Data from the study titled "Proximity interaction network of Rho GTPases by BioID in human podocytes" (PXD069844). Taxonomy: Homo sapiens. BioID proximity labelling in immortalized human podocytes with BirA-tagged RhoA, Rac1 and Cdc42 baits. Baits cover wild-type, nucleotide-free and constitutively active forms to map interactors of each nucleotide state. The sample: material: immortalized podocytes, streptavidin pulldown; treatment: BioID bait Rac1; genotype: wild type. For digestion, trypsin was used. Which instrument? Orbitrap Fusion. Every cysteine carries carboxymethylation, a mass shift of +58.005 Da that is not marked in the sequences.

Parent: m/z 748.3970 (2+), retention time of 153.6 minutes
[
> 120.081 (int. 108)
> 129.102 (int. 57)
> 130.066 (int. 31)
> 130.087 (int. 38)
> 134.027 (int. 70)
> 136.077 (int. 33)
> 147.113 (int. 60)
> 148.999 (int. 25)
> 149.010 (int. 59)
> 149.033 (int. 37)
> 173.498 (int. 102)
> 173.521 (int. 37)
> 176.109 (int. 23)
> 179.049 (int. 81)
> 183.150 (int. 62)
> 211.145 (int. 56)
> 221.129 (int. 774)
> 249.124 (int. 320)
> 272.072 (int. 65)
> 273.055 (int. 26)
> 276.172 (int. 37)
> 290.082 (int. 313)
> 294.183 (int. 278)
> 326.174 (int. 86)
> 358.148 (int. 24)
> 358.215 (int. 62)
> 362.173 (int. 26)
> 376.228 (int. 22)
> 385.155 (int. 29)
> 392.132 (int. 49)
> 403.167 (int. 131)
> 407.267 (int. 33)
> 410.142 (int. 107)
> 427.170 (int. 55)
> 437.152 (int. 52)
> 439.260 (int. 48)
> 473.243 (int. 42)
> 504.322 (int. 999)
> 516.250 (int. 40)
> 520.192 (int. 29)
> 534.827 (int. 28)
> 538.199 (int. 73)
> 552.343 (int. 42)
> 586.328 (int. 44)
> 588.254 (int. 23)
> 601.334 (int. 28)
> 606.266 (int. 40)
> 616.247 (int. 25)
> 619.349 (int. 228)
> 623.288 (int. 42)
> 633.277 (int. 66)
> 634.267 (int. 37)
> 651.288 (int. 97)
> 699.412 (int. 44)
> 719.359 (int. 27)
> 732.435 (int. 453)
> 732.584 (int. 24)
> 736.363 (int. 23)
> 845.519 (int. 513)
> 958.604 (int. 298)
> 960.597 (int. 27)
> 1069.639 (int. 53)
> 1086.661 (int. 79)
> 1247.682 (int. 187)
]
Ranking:
1. TFCQLILDPIFK (confidence 99%)
Mods: only the fixed ones; Chemical formula: C71H110N14O19S; Share of listed intensity explained: 85%; Bond coverage: 10 of 11; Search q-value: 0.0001; Protein match: Elongation factor 2 (EEF2, P13639); Location: 288-299; Taxon: Homo sapiens; Neutral mass: 1494.779 Da; Stretches of unproven order: T1-F2
What each peak is: imm. F (120.081); y1-H2O (129.102); y1-NH3 (130.087); y1 (147.113); int. PI-CO (183.150); int. PI (211.145); a2 (221.129); b2 (249.124); y2-H2O (276.172); int. CQ (290.082); y2 (294.183); int. LDP (326.174); int. PIF (358.215); b3-H2O (392.132); int. CQL (403.167); y3 (407.267); b3 (410.142); int. FCQ (437.152); int. ILDP (439.260); int. DPIF (473.243); y4 (504.322); int. CQLI (516.250); b4-H2O (520.192); y9-H2O²⁺ (534.827); b4 (538.199); y5-H2O (601.334); y5 (619.349); a5 (623.288); b5-H2O (633.277); b5-NH3 (634.267); b5 (651.288); y6 (732.435); y7 (845.519); y8 (958.604); y9-NH3 (1069.639); y9 (1086.661); y10 (1247.682)